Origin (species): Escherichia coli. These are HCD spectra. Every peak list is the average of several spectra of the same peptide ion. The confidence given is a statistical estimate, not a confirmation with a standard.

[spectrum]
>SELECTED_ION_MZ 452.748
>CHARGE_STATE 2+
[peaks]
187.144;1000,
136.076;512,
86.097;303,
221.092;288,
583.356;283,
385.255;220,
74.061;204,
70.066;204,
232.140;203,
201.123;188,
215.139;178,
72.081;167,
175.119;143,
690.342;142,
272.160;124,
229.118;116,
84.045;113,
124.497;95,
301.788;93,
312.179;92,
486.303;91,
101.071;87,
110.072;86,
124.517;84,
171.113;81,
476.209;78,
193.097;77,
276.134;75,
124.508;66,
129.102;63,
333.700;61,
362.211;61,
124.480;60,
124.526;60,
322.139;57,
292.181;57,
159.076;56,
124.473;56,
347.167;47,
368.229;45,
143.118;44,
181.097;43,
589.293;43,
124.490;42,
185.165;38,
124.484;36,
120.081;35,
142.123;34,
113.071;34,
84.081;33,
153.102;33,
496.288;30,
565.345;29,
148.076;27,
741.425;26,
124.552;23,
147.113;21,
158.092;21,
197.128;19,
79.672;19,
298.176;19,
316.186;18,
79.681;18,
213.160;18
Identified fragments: imm(Y) (136.08), imm(L/I) (86.10), b2 (221.09), y5 (583.36), y3 (385.26), imm(T) (74.06), imm(P) (70.07), y1 (175.12), y4 (486.30), a2 (193.10), y6-18^2 (333.70), y7-18^2 (362.21), b3 (322.14), y5^2 (292.18), y3-17 (368.23), y5-18 (565.35), y7 (741.43), y1-17 (158.09)
Match: YGTPTPLR, 0.99
Elemental formula: C41H65N11O12 | Explained intensity: 40% | Backbone bonds with an ion: 6 of 7 | From protein: Ribosome-recycling factor (frr, P0A805) | Location: 45-52 | Species: Escherichia coli